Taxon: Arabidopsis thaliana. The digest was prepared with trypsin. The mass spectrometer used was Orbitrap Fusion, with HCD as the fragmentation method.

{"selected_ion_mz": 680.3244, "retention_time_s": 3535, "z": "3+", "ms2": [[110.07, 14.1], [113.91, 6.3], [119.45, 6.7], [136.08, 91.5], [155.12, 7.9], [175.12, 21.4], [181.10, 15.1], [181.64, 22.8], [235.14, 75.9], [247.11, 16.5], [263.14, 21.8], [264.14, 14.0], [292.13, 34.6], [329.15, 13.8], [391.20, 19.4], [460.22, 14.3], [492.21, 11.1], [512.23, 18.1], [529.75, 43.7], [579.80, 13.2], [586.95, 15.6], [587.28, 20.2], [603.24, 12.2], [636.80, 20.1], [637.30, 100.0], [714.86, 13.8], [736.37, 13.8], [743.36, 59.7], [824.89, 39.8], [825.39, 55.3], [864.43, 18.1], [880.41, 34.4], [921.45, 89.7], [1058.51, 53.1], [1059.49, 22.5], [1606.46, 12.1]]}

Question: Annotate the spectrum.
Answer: 175.12: y1, 637.30: y5, 736.37: y6, 864.43: y7, 921.45: y8, 1058.51: y9, 529.75: y9(2+), 636.80: y11(2+), 714.86: y13(2+), 743.36: y14(2+), 824.89: y15(2+), 263.14: b2, 391.20: b3, 880.41: y16-17(2+), 235.14: a2, 264.14: internal YQ-28, 292.13: internal YQ, 329.15: internal GGVD, 110.07: immonium H, 136.08: immonium Y, 825.39: y15(2+) 13C

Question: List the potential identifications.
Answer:
1. VYQYGGVDVHGQVPSYDR, secure

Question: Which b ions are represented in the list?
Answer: b2 and b3.

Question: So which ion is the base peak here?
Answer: The peak at m/z 637.30 is assigned to y5, which represents the last 5 residues (PSYDR), charge 1+.

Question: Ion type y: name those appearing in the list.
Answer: y1, y5, y6, y7, y8, y9, y11, y13, y14 and y15.

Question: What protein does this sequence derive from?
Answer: YTH domain-containing protein ECT2 (ECT2, Q9LJE5), residues 38 to 55.